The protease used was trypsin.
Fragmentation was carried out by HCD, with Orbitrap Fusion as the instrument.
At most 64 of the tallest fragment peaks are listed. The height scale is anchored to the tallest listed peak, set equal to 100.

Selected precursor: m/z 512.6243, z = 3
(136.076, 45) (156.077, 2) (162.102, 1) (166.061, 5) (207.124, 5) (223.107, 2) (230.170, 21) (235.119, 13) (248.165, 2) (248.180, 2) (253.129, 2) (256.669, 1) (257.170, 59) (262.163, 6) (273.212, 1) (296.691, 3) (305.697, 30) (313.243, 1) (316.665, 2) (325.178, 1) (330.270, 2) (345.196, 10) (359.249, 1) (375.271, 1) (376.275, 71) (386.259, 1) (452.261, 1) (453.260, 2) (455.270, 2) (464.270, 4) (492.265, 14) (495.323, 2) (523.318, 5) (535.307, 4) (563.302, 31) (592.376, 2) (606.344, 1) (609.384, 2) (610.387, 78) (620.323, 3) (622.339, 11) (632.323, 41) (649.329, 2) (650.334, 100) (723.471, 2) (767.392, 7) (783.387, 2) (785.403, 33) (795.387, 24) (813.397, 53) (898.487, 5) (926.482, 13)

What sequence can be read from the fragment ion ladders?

Precursor (3+) at m/z 512.6243: neutral mass 1534.851 Da.

y series from the C-terminal end, starting value H2O + H+ (19.018):
y1 376.275: +357.257 = K(+229.16)
y3 610.387: +234.112 = perhaps A + Y, or F + S, or H + P (order unknown)
y4 723.471: +113.084 = L/I
From the final y ion to the full peptide (MH+): 812.39 = a gap that this step does not resolve

From a start of one proton (1.007), the b ions read from the N-terminal end:
b1 345.196: +344.189 = D with the terminal +229.16
b2 492.265: +147.069 = F
b3 563.302: +71.037 = A
b4 650.334: +87.032 = S
b5 813.397: +163.063 = Y
b6 926.482: +113.085 = L/I
Gap from the last b ion to MH+ - H2O: 591.37 = a gap that this step does not resolve

Reading, N- to C-terminus: (tmt)-DFASYL[234.112]K(tmt) (unresolved stretches are given as masses). Each L may be isoleucine.

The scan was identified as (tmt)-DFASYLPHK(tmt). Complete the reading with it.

Gap 234.112 -> PH (234.112)
Calculated mass 1534.855 Da; observed 1534.851 Da.

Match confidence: secure
Annotated peaks: 136.08 is Y immonium | 207.12 is PH-CO internal | 230.17 is tag ion | 235.12 is PH internal | 257.17 is y_2^2+ | 305.70 is y_3^2+ | 345.20 is b_1 | 359.25 is y_1-NH3 | 376.28 is y_1 | 464.27 is a_2 | 492.27 is b_2 | 495.32 is y_2-H2O | 535.31 is a_3 | 563.30 is b_3 | 592.38 is y_3-H2O | 610.39 is y_3 | 622.34 is a_4 | 632.32 is b_4-H2O | 650.33 is b_4 | 723.47 is y_4 | 785.40 is a_5 | 795.39 is b_5-H2O | 813.40 is b_5 | 898.49 is a_6 | 926.48 is b_6